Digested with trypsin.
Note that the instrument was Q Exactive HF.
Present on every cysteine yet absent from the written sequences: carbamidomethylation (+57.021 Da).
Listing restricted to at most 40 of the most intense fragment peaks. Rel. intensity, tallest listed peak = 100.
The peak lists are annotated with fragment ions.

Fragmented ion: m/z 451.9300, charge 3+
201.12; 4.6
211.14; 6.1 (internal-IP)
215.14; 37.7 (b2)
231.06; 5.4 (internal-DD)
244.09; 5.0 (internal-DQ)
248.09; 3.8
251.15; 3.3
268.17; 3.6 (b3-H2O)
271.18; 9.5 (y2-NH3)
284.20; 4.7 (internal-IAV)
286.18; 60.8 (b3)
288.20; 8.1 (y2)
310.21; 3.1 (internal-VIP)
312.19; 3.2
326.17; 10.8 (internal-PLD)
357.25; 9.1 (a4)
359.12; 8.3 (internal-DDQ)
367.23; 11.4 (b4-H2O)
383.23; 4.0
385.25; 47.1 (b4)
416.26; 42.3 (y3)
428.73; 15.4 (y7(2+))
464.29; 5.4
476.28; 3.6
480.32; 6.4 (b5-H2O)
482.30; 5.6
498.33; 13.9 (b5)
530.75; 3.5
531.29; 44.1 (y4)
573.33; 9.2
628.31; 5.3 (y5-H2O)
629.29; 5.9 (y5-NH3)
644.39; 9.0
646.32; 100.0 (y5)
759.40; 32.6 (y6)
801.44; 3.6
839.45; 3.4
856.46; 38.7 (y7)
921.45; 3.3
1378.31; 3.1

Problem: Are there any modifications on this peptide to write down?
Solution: No modifications to list.

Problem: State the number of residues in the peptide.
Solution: 12 residues in total.

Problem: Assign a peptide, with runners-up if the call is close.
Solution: TIAVIPLDDQIR
Posterior probability: 99%
Lower-ranked matches: -

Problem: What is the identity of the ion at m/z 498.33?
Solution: The ion at m/z 498.33 is b5, corresponding to the first 5 residues (TIAVI), charge 1+.